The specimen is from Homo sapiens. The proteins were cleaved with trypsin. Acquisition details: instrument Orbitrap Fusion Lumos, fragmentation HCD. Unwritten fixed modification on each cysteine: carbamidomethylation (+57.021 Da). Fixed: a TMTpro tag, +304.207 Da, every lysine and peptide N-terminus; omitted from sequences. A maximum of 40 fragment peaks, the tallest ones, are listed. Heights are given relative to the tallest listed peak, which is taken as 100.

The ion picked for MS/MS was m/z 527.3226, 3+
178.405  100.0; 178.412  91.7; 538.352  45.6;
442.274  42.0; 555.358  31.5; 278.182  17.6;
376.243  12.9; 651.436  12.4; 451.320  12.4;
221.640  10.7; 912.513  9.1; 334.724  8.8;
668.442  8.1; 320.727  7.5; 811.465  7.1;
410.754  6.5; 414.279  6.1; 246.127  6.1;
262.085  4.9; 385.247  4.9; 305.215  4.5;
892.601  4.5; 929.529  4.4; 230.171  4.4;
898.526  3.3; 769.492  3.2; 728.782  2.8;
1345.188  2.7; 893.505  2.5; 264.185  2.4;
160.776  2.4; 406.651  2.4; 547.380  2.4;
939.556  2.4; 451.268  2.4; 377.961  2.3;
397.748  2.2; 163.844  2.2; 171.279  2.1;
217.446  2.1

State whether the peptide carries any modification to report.
No, nothing to report.

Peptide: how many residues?
8 residues in total.

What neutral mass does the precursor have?
That works out to 1578.946 Da: (m/z − 1.00728) × 3.

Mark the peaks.
221.640 -> b1^2; 262.085 -> int(TC); 278.182 -> b2^2; 305.215 -> intact tag; 334.724 -> b3^2; 376.243 -> b4-18^2; 385.247 -> b4^2; 414.279 -> a1; 442.274 -> b1; 451.320 -> y1; 538.352 -> y2; 555.358 -> b2; 651.436 -> y3; 668.442 -> b3; 769.492 -> b4; 811.465 -> y4; 912.513 -> y5; 929.529 -> b5

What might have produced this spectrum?
HLITCISK (prob. 99%)

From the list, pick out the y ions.
y1, y2, y3, y4 and y5.

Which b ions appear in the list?
b1, b2, b3, b4 and b5.

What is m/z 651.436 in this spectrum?
At m/z 651.436 the ion is y3, which denotes the last 3 residues (ISK), charge 1+.